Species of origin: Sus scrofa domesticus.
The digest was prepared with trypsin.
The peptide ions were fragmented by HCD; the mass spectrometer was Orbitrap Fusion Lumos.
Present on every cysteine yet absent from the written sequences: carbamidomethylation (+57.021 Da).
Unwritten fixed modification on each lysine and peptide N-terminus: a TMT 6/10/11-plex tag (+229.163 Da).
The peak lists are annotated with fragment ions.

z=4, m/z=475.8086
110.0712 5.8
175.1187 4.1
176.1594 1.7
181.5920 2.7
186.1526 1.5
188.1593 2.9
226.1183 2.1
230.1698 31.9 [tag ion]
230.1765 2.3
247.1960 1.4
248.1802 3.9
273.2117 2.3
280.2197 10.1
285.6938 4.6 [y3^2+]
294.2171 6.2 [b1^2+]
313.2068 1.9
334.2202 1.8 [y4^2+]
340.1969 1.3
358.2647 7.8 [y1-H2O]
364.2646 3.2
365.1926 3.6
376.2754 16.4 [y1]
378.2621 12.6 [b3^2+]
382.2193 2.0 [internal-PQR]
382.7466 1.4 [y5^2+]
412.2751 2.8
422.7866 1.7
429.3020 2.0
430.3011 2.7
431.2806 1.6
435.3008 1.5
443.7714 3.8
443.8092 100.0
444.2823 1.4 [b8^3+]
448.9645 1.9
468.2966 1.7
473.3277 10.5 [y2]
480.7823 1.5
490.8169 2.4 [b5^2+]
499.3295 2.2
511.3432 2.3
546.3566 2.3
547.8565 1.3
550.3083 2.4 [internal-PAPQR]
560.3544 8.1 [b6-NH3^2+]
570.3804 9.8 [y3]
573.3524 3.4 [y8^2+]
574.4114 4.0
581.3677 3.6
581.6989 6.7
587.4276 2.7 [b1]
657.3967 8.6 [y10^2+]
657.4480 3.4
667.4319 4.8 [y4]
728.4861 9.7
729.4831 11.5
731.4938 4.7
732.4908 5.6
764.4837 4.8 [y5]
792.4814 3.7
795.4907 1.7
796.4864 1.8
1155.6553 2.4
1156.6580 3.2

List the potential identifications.
  KPAPQRPPPPK (high, 99%)

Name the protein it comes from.
Protein Shroom2 (A0A8D1W192), residues 1002 to 1012; it is shared, with other genes numbering 19.

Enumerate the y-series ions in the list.
y1, y2, y3, y4, y5, y8 and y10.

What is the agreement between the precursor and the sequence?
m/z (calc) = 475.8079; error = +1.4 ppm.

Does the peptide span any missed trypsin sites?
No site was missed.